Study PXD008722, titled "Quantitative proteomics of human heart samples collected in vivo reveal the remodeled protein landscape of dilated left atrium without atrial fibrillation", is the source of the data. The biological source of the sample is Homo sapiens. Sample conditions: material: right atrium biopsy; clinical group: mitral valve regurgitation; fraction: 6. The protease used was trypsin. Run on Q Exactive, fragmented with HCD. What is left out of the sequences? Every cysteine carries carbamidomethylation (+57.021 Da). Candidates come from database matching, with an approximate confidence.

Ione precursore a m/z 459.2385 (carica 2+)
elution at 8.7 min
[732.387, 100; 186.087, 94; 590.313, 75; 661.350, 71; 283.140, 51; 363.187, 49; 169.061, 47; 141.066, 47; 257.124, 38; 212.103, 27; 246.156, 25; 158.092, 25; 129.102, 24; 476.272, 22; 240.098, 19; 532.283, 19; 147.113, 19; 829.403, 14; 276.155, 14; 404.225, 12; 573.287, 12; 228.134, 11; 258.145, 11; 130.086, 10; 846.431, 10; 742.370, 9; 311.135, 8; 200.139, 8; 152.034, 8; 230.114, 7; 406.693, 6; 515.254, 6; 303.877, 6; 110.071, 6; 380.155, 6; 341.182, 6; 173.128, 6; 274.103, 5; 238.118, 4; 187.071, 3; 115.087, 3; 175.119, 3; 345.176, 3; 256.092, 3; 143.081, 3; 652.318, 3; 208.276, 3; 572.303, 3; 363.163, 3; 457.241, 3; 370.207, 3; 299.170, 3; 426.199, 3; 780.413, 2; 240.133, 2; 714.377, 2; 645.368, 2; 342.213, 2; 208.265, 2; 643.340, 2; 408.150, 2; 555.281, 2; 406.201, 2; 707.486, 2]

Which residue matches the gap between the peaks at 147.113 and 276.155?
The residue mass of glutamate (E) is 129.043, which matches the gap of 129.042.

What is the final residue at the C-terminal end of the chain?
Lysine (K).

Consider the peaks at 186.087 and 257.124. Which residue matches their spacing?
Here the gap is 71.037, a match for alanine (A) with its residue mass of 71.037.

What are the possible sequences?
ANAANLSEK
Probability: 99%

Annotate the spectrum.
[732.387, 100 y7; 186.087, 94 b2; 590.313, 75 y5; 661.350, 71 y6; 283.140, 51 unknown; 363.187, 49 y3; 169.061, 47 b2-NH3; 141.066, 47 unknown; 257.124, 38 b3; 212.103, 27 unknown; 246.156, 25 unknown; 158.092, 25 a2; 129.102, 24 y1-H2O; 476.272, 22 y4; 240.098, 19 b3-NH3; 532.283, 19 unknown; 147.113, 19 y1; 829.403, 14 y8-NH3; 276.155, 14 y2; 404.225, 12 unknown; 573.287, 12 y5-NH3; 228.134, 11 int(NL); 258.145, 11 y2-H2O; 130.086, 10 y1-NH3; 846.431, 10 y8; 742.370, 9 unknown; 311.135, 8 b4-NH3; 200.139, 8 int(NL-CO); 152.034, 8 unknown; 230.114, 7 unknown; 406.693, 6 unknown; 515.254, 6 unknown; 303.877, 6 unknown; 110.071, 6 unknown; 380.155, 6 unknown; 341.182, 6 unknown; 173.128, 6 unknown; 274.103, 5 unknown; 238.118, 4 unknown; 187.071, 3 unknown; 115.087, 3 int(AA-CO); 175.119, 3 unknown; 345.176, 3 y3-H2O; 256.092, 3 unknown; 143.081, 3 int(AA); 652.318, 3 unknown; 208.276, 3 unknown; 572.303, 3 y5-H2O; 363.163, 3 unknown; 457.241, 3 unknown; 370.207, 3 int(AANL); 299.170, 3 int(ANL); 426.199, 3 unknown; 780.413, 2 unknown; 240.133, 2 unknown; 714.377, 2 y7-H2O; 645.368, 2 unknown; 342.213, 2 unknown; 208.265, 2 unknown; 643.340, 2 y6-H2O; 408.150, 2 unknown; 555.281, 2 unknown; 406.201, 2 unknown; 707.486, 2 unknown]

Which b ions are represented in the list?
b2 and b3.

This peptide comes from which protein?
Nebulin-related-anchoring protein (NRAP, Q86VF7), residues 776 to 784.